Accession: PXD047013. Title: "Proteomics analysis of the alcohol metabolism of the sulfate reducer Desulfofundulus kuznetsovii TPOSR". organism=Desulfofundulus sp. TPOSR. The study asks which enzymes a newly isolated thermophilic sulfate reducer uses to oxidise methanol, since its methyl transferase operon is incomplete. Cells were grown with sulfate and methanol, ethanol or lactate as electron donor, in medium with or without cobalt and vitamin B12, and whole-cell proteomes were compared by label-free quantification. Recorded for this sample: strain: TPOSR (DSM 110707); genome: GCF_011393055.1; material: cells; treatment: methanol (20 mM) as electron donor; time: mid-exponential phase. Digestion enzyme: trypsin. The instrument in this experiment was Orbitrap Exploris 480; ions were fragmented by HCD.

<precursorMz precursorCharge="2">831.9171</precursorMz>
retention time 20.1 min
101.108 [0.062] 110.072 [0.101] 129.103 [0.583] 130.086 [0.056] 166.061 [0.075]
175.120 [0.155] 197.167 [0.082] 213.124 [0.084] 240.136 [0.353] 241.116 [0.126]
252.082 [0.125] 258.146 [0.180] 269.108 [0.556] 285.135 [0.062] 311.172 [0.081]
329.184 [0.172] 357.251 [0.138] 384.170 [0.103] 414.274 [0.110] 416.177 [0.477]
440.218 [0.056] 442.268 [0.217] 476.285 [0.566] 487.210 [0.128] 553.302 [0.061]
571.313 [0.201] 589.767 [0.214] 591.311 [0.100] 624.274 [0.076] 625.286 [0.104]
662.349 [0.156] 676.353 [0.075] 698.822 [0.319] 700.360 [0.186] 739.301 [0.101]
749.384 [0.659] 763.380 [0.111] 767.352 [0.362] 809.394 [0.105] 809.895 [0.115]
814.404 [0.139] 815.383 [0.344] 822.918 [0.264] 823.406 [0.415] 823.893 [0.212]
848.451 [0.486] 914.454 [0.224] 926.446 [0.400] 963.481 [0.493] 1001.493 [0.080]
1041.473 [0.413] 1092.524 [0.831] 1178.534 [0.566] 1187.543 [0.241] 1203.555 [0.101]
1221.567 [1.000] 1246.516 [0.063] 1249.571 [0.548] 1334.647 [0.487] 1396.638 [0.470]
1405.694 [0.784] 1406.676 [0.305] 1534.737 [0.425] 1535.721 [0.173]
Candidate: KEALEEDVSADSLTR, probability 0.99
Modifications: none
Molecular formula: C68H115N19O29
Theoretical neutral mass: 1661.8108 Da
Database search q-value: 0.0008
Residues whose order the peaks leave open: S12-T14
Fragment assignments: 101.11 a1 | 175.12 y1 | 240.14 b2-H2O | 241.12 b2-NH3 | 258.15 b2 | 311.17 b3-H2O | 329.18 b3 | 414.27 a4 | 442.27 b4 | 476.29 y4 | 487.21 internal LEED | 553.30 b5-H2O | 571.31 b5 | 591.31 y5 | 662.35 y6 | 700.36 b6 | 749.38 y7 | 815.38 b7 | 822.92 precursor-H2O^2 | 823.41 precursor-NH3^2 | 848.45 y8 | 914.45 b8 | 963.48 y9 | 1001.49 b9 | 1092.52 y10 | 1187.54 b11 | 1203.56 y11-H2O | 1221.57 y11 | 1334.65 y12 | 1405.69 y13 | 1534.74 y14